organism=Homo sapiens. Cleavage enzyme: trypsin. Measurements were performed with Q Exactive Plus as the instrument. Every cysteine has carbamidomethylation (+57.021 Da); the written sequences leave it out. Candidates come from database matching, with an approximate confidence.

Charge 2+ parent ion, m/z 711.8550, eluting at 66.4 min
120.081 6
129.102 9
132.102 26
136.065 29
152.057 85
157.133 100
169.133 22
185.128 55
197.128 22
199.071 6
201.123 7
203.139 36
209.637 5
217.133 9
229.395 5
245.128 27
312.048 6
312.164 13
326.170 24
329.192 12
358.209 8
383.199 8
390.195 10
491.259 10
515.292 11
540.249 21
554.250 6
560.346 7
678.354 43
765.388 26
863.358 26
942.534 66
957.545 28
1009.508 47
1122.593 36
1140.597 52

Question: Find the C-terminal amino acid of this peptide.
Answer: The residue is leucine or isoleucine (L/I).

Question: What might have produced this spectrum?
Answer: ALES(ph)PERPFLAI (prob. 99%)

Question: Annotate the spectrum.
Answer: 120.081 is immonium F | 132.102 is y1+ | 157.133 is a2+ | 185.128 is b2+ | 203.139 is y2+ | 217.133 is int(PF-CO) | 245.128 is int(PF) | 358.209 is int(PFL) | 383.199 is b4-H3PO4+ | 554.250 is b9++ | 560.346 is y5+ | 765.388 is b7-H3PO4+ | 863.358 is b7+ | 942.534 is y8+ | 1009.508 is b9-H3PO4+ | 1122.593 is b10-H3PO4+ | 1140.597 is y10-H3PO4+

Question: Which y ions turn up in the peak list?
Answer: y1, y2, y5 and y8.

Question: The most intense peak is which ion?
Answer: m/z 157.133 corresponds to a2+, i.e. the first 2 residues (AL), charge 1+, minus CO.